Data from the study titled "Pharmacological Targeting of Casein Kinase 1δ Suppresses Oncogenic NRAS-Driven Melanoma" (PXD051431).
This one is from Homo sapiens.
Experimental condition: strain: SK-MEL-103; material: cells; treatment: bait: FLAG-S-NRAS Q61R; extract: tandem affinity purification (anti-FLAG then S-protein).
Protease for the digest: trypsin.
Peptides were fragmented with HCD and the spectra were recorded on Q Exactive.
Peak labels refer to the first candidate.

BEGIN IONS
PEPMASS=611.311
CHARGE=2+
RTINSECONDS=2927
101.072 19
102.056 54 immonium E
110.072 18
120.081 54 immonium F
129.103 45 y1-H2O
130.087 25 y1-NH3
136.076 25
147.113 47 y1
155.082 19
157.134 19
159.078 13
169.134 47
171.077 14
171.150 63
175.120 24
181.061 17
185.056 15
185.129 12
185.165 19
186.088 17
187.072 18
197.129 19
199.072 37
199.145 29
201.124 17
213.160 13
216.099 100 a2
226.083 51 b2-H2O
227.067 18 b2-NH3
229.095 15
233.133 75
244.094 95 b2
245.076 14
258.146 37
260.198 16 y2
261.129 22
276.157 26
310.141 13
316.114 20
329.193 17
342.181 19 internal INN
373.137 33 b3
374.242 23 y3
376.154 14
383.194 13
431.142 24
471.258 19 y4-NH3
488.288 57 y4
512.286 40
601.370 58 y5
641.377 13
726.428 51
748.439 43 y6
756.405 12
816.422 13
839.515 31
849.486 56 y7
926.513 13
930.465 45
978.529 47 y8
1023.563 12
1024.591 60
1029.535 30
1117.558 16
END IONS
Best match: NEETFINNLK [confident]
Molecular formula: C53H84N14O19
Calculated mass: 1220.6037 Da
Intensity explained: 44%
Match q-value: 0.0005
Protein: Unconventional myosin-Ib (MYO1B, O43795)
Position in protein: 27-36
Taxon: Homo sapiens